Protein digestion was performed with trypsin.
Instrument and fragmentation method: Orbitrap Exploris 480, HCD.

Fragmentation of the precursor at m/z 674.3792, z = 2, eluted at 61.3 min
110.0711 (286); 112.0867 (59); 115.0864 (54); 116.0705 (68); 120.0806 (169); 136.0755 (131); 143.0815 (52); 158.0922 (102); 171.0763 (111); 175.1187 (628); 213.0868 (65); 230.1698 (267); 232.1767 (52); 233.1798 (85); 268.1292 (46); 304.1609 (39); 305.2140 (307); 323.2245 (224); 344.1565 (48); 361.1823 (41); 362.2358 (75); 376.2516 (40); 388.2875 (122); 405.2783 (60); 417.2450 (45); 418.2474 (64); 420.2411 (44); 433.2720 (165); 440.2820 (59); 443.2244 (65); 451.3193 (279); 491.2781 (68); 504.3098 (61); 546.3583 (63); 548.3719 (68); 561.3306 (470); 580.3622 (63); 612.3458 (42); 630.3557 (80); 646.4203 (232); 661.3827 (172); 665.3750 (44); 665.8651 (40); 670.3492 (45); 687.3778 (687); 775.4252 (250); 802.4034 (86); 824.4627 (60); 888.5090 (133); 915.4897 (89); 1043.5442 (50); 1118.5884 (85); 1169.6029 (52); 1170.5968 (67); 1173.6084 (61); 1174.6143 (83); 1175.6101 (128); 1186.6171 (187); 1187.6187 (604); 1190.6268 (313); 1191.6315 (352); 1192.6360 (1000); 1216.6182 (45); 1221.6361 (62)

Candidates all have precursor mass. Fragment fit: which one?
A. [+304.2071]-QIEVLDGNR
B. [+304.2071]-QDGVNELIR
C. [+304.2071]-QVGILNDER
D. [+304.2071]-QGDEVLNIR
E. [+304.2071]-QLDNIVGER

Choice E ([+304.2071]-QLDNIVGER).

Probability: 0.99
Labelled peaks: 687.3778 y6, 175.1187 y1, 305.2140 cleaved tag, 775.4252 b4, 661.3827 b3, 433.2720 b1, 888.5090 b5, 158.0922 y1-NH3, 915.4897 y8, 802.4034 y7, 443.2244 y4-NH3, 546.3583 b2, 405.2783 a1, 112.0867 R-NH3 immonium, 344.1565 y3-NH3, 670.3492 y6-NH3, 665.3750 precursor-H2O++, 361.1823 y3, 665.8651 precursor-NH3++, 304.1609 y2